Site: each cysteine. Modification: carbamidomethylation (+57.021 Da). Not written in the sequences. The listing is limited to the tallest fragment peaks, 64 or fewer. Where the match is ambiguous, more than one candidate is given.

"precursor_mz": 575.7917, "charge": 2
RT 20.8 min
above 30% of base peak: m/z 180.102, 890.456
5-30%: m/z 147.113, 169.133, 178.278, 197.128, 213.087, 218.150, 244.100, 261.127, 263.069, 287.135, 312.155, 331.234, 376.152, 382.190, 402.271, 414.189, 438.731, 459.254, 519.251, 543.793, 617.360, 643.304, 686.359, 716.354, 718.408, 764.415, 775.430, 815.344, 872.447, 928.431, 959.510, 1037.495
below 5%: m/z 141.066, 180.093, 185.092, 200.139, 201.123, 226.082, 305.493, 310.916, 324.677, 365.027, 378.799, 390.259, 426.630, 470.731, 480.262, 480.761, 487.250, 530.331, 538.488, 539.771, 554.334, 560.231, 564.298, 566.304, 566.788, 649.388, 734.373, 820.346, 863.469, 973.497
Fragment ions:
  147.113 y1
  197.128 b2-CH4SO
  200.139 y2-H2O
  201.123 y2-NH3
  218.150 y2
  261.127 b2
  287.135 internal SQA
  312.155 b3-CH4SO
  331.234 y3
  376.152 b3
  402.271 y4
  487.250 y10-CH4SO++
  519.251 y10++
  530.331 y5
  543.793 precursor-CH4SO++
  566.788 precursor-H2O++
  617.360 y6
  718.408 y7
  775.430 y8
  820.346 b8
  872.447 y9-H2O
  890.456 y9
  973.497 y10-CH4SO
  1037.495 y10
Rank 1: LM[Oxidation]DGTSQALAK
Certainty: confident
Modifications: oxidation on M2; Formula: C47H83N13O18S; Calculated mass: 1149.5700 Da; Explained intensity: 50%; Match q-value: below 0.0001; Source protein: Wings apart-like protein homolog (WAPL, Q7Z5K2); Position in protein: 314-324; Precursor neutral mass: 1149.569 Da; Order not fixed by the main ion series: none

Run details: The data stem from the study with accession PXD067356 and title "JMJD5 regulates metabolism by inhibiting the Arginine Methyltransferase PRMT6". Species listed for the study: Homo sapiens and Mus musculus. Sample details: genotype: JMJD5 catalytically dead mutant. Proteins were proteolysed with trypsin. Spectra were recorded on Orbitrap Fusion Lumos using HCD fragmentation.